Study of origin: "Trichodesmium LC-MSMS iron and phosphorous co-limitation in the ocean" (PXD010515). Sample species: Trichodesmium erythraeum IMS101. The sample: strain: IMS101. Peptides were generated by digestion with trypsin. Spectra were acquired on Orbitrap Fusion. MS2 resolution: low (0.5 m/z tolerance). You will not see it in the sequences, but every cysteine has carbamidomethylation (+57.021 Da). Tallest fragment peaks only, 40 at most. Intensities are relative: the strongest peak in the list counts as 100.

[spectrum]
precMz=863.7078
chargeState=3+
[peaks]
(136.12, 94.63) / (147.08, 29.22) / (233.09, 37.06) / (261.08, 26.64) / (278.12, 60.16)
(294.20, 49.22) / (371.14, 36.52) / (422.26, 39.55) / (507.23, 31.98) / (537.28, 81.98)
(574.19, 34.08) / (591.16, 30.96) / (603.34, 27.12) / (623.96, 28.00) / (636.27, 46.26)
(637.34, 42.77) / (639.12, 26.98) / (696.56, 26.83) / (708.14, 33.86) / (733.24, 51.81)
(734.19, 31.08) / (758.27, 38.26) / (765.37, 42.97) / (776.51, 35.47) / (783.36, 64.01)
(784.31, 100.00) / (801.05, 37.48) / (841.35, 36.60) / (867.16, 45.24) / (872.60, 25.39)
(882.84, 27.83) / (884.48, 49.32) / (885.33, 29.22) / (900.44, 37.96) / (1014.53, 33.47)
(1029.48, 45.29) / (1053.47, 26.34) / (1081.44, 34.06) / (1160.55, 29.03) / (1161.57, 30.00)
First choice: YNQTSSQNEDM[Oxidation]DFETFVDKFK
Match probability: 0.99
Runners-up: n/a
Elemental formula: C112H161N27O42S
Theoretical neutral mass: 2588.1013 Da
Precursor error: +0.1 ppm
Explained intensity: 40%
Bonds covered: 10 of 20
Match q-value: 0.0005
Source protein: Uncharacterized protein (Tery_3159, Q10ZN7)
Residues: 105-125
Measured neutral mass: 2588.102 Da
Peak labels: immonium Y at 136.12, y4 at 537.28, y6 at 783.36, b2 at 278.12, y7 at 884.48, y2 at 294.20, y5 at 636.27, y3 at 422.26, b4 at 507.23, y1 at 147.08, y7 iso1 at 885.33, y9 at 1160.55, y14-NH3^2+ at 882.84, b2-NH3 at 261.08